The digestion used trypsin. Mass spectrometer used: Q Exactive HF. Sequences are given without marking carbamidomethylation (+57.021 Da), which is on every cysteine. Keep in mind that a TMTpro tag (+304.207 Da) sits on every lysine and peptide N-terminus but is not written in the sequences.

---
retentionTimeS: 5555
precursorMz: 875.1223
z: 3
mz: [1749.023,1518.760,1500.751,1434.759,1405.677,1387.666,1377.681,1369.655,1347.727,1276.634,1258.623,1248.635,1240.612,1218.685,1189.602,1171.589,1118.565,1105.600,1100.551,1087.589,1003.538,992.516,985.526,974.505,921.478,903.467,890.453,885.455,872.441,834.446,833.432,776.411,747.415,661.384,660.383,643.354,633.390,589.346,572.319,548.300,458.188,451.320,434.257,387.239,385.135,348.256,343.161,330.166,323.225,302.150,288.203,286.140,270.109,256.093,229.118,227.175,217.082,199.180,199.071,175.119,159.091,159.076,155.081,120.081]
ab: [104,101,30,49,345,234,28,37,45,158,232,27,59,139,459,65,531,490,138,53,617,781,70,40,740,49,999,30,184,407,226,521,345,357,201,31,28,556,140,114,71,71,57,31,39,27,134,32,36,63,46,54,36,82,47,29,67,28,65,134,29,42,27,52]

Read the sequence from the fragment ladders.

Taking the precursor at m/z 875.1223 with its charge of 3+, we get a neutral mass of 2622.345 Da.

y ions read from the C-terminal end; the starting point is water plus a proton (19.018):
y1 175.119: +156.101 = R
y2 288.203: +113.084 = L/I
y? 589.346: +301.143 = a gap that this step does not resolve
y? 660.383: +71.037 = A
y? 747.415: +87.032 = S
y? 834.446: +87.031 = S
y? 921.478: +87.032 = S
y? 992.516: +71.038 = A
y? 1105.600: +113.084 = L/I
y? 1218.685: +113.085 = L/I
y? 1347.727: +129.042 = E
y? 1434.759: +87.032 = S
Difference between MH+ and the last y ion: 1188.59 = a gap that this step does not resolve

The b series is read from the N-terminus and starts from a proton (1.007):
b1 434.257: +433.250 = E with the terminal +304.21
b2 548.300: +114.043 = N
b3 661.384: +113.084 = L/I
b4 776.411: +115.027 = D
b5 833.432: +57.021 = G
b6 890.453: +57.021 = G
b7 1003.538: +113.085 = L/I
b8 1118.565: +115.027 = D
b9 1189.602: +71.037 = A
b10 1276.634: +87.032 = S
b11 1405.677: +129.043 = E
b12 1518.760: +113.083 = L/I

Combined: ENLDGGLDASELLASSSA(301.143 Da)LR. These steps give only the mass of each gap. I and L are not distinguished.

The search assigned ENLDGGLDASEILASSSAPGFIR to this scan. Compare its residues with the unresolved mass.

301.143 Da is PGF, whose residues add up to 301.143.
The peptide's calculated mass is 2622.346 Da.

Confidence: near certain
Fragment annotation:
F immonium	120.081
PG internal	155.081
AS internal	159.076
y1	175.119
SE-H2O internal	199.071
IL-CO internal	199.180
SE internal	217.082
IL internal	227.175
LD internal	229.118
LDG internal	286.140
y2	288.203
PGF internal	302.150
SEI internal	330.166
NLD internal	343.161
b1	434.257
b2	548.300
y5-NH3	572.319
y5	589.346
a3	633.390
y6-NH3	643.354
y6	660.383
b3	661.384
y7	747.415
b4	776.411
b5	833.432
y8	834.446
b6-H2O	872.441
b6	890.453
y9-H2O	903.467
y9	921.478
y10-H2O	974.505
b7-H2O	985.526
y10	992.516
b7	1003.538
y11-H2O	1087.589
b8-H2O	1100.551
y11	1105.600
b8	1118.565
b9-H2O	1171.589
b9	1189.602
y12	1218.685
a10	1248.635
b10-H2O	1258.623
b10	1276.634
y13	1347.727
a11	1377.681
b11-H2O	1387.666
b11	1405.677
y14	1434.759
b12-H2O	1500.751
b12	1518.760